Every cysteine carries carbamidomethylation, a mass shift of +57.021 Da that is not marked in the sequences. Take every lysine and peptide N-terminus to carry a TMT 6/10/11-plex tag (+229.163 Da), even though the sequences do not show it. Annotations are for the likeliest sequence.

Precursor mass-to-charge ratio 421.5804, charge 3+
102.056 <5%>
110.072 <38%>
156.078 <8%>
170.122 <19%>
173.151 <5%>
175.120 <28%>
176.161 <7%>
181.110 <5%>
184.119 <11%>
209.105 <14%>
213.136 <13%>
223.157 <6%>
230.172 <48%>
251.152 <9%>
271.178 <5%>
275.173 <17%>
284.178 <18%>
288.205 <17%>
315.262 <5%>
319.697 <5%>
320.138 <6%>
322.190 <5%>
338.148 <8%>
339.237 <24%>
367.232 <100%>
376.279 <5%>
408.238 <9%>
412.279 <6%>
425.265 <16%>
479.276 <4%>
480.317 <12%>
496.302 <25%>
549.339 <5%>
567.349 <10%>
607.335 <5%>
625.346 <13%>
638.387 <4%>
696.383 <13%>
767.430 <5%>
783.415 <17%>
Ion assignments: 175.120: y1, 288.205: y2, 425.265: y3, 213.136: y3 2+, 496.302: y4, 625.346: y5, 696.383: y6, 783.415: y7, 367.232: b1, 184.119: b1 2+, 480.317: b2, 567.349: b3, 284.178: b3 2+, 638.387: b4, 319.697: b4 2+, 767.430: b5, 271.178: y2-NH3, 408.238: y3-NH3, 479.276: y4-NH3, 607.335: y5-H2O, 549.339: b3-H2O, 275.173: b3-H2O 2+, 339.237: a1, 181.110: int AH-CO, 209.105: int AH, 223.157: int HL-CO, 251.152: int HL, 320.138: int EAH-H2O, 322.190: int AHL, 338.148: int EAH, 102.056: Imm-E, 110.072: Imm-H, 230.172: whole tag
Proposed peptides:
  HISAEAHLR (confidence 99%)
Formula: C52[13C]4H92N17[15N]O15
Calculated monoisotopic mass: 1261.7094 Da
Precursor error: +7.9 ppm
Matched intensity: 91%
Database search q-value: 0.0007
Organism: Desulfitobacterium hafniense
Observed mass: 1261.719 Da

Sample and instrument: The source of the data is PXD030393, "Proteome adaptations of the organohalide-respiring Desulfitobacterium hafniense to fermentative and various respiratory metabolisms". Origin (species): Desulfitobacterium hafniense DCB-2. The sample: strain: DCB-2; material: cells; extract: OFF-Gel peptide fraction; fraction: 10. The protein sample was treated with trypsin for digestion. Instrument used: Orbitrap Fusion Lumos. Fragmentation used: HCD.